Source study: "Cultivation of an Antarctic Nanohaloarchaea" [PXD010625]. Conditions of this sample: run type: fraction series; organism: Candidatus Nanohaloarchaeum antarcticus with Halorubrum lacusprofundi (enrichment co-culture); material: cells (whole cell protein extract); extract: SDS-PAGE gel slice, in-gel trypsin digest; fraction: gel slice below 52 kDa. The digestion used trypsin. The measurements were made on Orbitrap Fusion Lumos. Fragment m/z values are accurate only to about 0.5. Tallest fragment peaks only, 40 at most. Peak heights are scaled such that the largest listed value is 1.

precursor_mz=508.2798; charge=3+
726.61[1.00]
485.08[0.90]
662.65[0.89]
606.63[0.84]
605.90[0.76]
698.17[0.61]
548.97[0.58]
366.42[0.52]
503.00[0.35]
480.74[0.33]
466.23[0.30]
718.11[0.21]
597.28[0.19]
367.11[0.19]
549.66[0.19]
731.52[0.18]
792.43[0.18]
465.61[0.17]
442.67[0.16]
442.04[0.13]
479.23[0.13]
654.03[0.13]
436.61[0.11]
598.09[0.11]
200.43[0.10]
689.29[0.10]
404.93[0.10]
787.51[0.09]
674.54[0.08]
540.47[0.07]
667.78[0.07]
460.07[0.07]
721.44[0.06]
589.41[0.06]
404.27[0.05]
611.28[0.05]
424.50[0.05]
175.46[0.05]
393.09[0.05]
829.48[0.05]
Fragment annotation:
* 731.52 = y5
* 480.74 = y7^2 +LD
* 548.97 = y8^2 +H
* 605.90 = y9^2 +N
* 662.65 = y10^2 +L
* 442.04 = y10^3
* 698.17 = y11^2 +A
* 726.61 = y12^2 +G
* 485.08 = y12^3
* 792.43 = b8
* 829.48 = y6-NH3
* 366.42 = y8^3 or y5^2
ID: AGALNHLDIWTRR (0.99)
Matched intensity: 60% | Order taken from the database: L7-D8, I9-R13